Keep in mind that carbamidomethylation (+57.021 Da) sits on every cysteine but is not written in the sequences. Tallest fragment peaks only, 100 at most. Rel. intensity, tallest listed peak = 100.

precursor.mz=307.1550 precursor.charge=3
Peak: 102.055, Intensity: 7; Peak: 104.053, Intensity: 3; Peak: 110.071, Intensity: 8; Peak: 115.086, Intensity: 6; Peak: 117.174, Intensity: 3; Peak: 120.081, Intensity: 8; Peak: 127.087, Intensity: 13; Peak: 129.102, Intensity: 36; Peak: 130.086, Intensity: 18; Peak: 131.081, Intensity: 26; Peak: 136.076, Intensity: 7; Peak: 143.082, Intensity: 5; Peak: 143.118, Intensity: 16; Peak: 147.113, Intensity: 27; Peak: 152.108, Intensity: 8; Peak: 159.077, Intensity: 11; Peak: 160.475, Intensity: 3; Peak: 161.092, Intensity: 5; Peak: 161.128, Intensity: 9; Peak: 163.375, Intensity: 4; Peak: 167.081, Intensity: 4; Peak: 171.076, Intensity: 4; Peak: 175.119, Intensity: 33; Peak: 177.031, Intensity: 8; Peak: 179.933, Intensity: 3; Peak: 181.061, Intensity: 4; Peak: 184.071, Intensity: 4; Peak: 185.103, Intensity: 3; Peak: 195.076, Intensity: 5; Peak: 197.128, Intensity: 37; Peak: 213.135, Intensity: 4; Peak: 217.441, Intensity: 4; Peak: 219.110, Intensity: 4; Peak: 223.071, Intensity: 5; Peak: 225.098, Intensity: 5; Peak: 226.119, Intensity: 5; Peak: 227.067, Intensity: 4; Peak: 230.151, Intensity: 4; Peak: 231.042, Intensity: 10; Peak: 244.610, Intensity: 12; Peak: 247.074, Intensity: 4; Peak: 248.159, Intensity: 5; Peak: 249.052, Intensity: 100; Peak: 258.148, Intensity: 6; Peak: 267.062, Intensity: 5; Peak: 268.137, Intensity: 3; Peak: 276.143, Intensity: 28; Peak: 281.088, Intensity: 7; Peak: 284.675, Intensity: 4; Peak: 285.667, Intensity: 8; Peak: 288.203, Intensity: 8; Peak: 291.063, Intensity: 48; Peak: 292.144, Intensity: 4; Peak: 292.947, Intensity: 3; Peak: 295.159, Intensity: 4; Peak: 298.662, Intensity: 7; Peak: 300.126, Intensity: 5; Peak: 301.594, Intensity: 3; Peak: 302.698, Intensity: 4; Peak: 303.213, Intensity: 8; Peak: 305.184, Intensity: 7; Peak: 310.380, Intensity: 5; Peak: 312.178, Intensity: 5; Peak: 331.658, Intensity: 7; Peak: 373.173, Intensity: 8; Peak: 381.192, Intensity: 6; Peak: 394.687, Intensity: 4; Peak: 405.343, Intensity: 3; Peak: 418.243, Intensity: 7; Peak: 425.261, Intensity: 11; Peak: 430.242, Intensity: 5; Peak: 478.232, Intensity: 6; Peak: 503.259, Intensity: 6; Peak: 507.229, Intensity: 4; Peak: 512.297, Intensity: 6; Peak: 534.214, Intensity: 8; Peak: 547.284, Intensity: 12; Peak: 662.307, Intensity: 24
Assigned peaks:
  147.113 y1
  303.213 y2
  152.108 y2(2+)
  418.243 y3
  547.284 y4
  662.307 y5
  331.658 y5(2+)
  381.192 y6(2+)
  159.077 b2
  258.148 b3
  373.173 b4
  129.102 y1-H2O
  130.086 y1-NH3
  131.081 a2
  230.151 a3
  102.055 immonium E
ID: SAVDEDRK
Confidence in the match: very high, 99%
Modified residues: none; Elemental formula: C36H62N12O16; Mass error: +2.7 ppm; Matched intensity: 28%; Observed mass: 918.443 Da; Stretches of unproven order: S1-A2

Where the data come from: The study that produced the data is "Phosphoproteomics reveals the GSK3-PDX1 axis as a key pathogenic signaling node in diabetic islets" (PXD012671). Species listed for the study: Homo sapiens and Mus musculus. Conditions of this sample: material: pancreatic islets. Protease used: trypsin. Instrument: Q Exactive; fragmentation: HCD.